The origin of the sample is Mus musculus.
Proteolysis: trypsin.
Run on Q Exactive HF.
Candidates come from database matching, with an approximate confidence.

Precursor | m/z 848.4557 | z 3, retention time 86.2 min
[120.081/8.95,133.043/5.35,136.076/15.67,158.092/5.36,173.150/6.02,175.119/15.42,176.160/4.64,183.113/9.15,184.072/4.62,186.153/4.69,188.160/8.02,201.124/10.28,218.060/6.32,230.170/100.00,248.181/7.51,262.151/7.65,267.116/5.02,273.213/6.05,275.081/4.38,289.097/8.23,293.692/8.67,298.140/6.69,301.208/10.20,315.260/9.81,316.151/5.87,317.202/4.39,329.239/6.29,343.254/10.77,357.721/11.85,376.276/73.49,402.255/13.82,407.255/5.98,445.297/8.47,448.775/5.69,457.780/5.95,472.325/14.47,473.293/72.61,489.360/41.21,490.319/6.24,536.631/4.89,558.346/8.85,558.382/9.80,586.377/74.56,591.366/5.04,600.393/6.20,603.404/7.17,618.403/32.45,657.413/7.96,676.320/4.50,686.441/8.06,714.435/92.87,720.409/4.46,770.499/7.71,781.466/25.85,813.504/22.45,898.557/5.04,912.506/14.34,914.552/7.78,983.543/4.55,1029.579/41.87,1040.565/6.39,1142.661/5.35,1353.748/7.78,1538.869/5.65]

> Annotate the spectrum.
376.276  y1 +K[TMT6plex]
489.360  y2 +I
618.403  y3 +E
781.466  y4 +Y
912.506  y5 +M
983.543  y6 +A
1040.565  y7 +G
301.208  b1 +[TMT6plex]-A
402.255  b2 +T
473.293  b3 +A
586.377  b4 +I
714.435  b5 +Q
813.504  b6 +V
914.552  b7 +T
1029.579  b8 +D
1142.661  b9 +I
600.393  y3-18
273.213  a1
445.297  a3
558.382  a4
686.441  a5
183.113  internal VT-18
201.124  internal VT
218.060  internal GC[Carbamidomethyl]
275.081  internal GGC[Carbamidomethyl]
289.097  internal C[Carbamidomethyl]GA
298.140  internal VTD-18
316.151  internal VTD
133.043  Imm-C(cam)
136.076  Imm-Y
230.170  whole tag

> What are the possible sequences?
[TMT6plex]-ATAIQVTDISGGC[Carbamidomethyl]GAMYEIK[TMT6plex] 90%

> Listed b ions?
b1, b2, b3, b4, b5, b6, b7, b8 and b9.

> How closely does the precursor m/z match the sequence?
The calculated m/z is 848.4465, so the error is +10.8 ppm.

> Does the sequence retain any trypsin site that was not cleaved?
The peptide contains none.

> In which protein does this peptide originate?
BolA-like protein 3 (Bola3, Q8CEI1), residues 50 to 69.